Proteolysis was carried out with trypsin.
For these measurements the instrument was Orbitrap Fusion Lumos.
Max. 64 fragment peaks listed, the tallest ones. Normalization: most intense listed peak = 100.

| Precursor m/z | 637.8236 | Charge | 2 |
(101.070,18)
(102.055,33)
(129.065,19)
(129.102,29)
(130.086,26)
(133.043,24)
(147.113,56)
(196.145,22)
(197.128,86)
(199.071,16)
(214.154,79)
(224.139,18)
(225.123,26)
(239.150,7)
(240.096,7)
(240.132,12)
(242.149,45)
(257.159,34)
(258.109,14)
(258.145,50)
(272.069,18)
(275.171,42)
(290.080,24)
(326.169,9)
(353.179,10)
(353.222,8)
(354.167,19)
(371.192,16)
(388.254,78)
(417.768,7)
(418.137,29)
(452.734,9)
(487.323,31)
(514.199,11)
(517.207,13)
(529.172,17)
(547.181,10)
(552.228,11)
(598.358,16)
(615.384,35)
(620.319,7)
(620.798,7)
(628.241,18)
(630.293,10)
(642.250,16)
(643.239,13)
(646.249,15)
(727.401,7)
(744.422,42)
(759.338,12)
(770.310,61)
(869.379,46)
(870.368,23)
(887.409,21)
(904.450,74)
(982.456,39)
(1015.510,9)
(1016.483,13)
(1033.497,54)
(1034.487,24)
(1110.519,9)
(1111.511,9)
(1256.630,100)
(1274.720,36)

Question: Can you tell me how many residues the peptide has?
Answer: Length: 10 residues.

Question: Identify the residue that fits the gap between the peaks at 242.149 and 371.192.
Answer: The peaks are 129.043 apart, matching glutamate (E) with residue mass 129.043.

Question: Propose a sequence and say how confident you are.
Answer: QLEC(cam)EQVLQK, near certain

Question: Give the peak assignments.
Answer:
101.070,a1
102.055,immonium E
129.102,y1-H2O
130.086,y1-NH3
133.043,immonium C(cam)
147.113,y1
214.154,a2
224.139,b2-H2O
225.123,b2-NH3
240.096,int(EQ-H2O)
242.149,b2
257.159,y2-H2O
258.109,int(EQ)
258.145,y2-NH3
272.069,int(EC(cam)-H2O)
275.171,y2
290.080,int(EC(cam))
353.179,b3-H2O
354.167,b3-NH3
371.192,b3
388.254,y3
418.137,int(C(cam)EQ)
452.734,y7 2+
487.323,y4
514.199,b4-NH3
517.207,int(C(cam)EQV)
547.181,int(EC(cam)EQ)
598.358,y5-NH3
615.384,y5
642.250,b5-H2O
643.239,b5-NH3
727.401,y6-NH3
744.422,y6
770.310,b6-H2O
869.379,b7-H2O
870.368,b7-NH3
904.450,y7
982.456,b8-H2O
1016.483,y8-NH3
1033.497,y8
1110.519,b9-H2O
1111.511,b9-NH3